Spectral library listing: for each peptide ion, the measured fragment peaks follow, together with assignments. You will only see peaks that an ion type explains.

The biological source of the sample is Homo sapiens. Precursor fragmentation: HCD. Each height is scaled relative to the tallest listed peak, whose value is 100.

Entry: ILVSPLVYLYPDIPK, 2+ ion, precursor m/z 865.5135
183.149,13.1 [internal-PL-CO]
187.108,14.9 [internal-VS]
199.180,58.7 [a(2)]
211.144,20.7 [internal-PL]
226.155,6.9 [y(2)-H2O]
227.175,100.0 [b(2)]
244.166,36.5 [y(2)]
284.161,10.7 [internal-VSP]
298.177,12.7 [internal-SPL]
300.191,8.3 [internal-LVS]
310.212,14.3 [internal-PLV]
326.244,21.0 [b(3)]
357.250,7.0 [y(3)]
397.245,13.8 [internal-LVSP]
413.277,13.7 [b(4)]
473.277,9.1 [internal-PLVY]
569.329,43.0 [y(5)]
586.359,10.4 [internal-PLVYL]
602.332,9.1 [y(10)-NH3++]
659.376,11.9 [y(11)++]
659.880,13.2 [y(11)++ isotope]
732.393,19.6 [y(6)]
749.420,8.7 [internal-PLVYLY]
845.474,14.9 [y(7)]
1008.539,32.6 [y(8)]
1107.614,14.8 [y(9)]
1317.745,35.8 [y(11)]
1404.773,19.4 [y(12)]
1405.771,20.1 [y(12) isotope]
1503.847,10.3 [y(13)]
1504.859,12.6 [y(13) isotope]
Estimated probability: 99%

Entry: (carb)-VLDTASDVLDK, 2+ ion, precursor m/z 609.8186
115.087,100.0 [a(1)]
129.102,24.0 [y(1)-H2O]
130.086,11.4 [y(1)-NH3]
143.081,47.6 [b(1)]
147.113,20.4 [y(1)]
256.165,8.9 [b(2)]
262.140,22.9 [y(2)]
302.134,6.9 [internal-SDV]
328.186,9.2 [internal-DVL]
375.150,9.4 [internal-DTAS]
375.224,27.8 [y(3)]
474.292,19.6 [y(4)]
676.350,12.3 [y(6)]
747.389,14.5 [y(7)]
848.437,15.4 [y(8)]
945.451,15.3 [y(9)-H2O]
963.461,14.8 [y(9)]
Estimated probability: 99%